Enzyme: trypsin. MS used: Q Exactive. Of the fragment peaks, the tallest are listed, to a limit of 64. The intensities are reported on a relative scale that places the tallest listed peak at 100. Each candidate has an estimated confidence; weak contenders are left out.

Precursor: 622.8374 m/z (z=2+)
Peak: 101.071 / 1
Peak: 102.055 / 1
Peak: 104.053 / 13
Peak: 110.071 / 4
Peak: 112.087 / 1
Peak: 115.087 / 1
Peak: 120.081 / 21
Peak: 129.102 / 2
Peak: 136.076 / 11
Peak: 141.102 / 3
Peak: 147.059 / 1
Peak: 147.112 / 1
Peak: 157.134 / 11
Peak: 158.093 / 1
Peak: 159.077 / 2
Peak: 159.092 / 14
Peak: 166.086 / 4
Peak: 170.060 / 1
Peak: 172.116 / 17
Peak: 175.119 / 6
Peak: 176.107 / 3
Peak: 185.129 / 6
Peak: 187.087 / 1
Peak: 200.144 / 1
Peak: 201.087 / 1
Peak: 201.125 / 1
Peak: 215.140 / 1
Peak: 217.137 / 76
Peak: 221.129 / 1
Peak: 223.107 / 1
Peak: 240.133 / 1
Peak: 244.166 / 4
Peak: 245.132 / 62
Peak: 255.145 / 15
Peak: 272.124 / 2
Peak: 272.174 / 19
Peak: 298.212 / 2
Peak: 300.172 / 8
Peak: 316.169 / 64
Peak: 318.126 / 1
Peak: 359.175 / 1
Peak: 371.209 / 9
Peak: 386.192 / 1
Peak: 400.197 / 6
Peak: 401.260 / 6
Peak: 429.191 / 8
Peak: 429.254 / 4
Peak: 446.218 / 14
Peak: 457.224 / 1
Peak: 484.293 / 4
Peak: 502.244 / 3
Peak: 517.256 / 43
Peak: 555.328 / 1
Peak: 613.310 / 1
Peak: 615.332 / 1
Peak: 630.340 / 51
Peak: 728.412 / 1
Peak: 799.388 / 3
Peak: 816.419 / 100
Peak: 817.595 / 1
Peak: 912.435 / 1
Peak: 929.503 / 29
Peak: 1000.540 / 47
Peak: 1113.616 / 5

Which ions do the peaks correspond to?
175.119 (y1 +R) | 272.174 (y2 +P) | 446.218 (y3 +C[Propionamide]) | 517.256 (y4 +A) | 630.340 (y5 +L) | 816.419 (y6 +W) | 929.503 (y7 +I) | 1000.540 (y8 +A) | 1113.616 (y9 +L) | 245.132 (b2 +ML) | 316.169 (b3 +A) | 429.254 (b4 +I) | 615.332 (b5 +W) | 728.412 (b6 +L) | 158.093 (y1-NH3) | 255.145 (y2-NH3) | 429.191 (y3-NH3) | 613.310 (y5-NH3) | 799.388 (y6-NH3) | 400.197 (y6-NH3^2) | 217.137 (a2) | 401.260 (a4) | 157.134 (internal LA-CO) | 185.129 (internal LA) | 298.212 (internal LAI) | 300.172 (internal IW) | 359.175 (internal LAC[Propionamide]) | 371.209 (internal AIW) | 484.293 (internal LAIW) | 104.053 (imm M) | 112.087 (imm R-NH3) | 159.092 (imm W)

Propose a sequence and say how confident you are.
MLAIWLAC[Propionamide]PR (99%)

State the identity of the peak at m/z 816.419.
You are looking at y6 at m/z 816.419, which corresponds to the last 6 residues (WLACPR), charge 1+.

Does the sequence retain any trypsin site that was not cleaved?
There are none.

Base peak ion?
The identity of the m/z 816.419 peak is y6: the last 6 residues (WLACPR), charge 1+.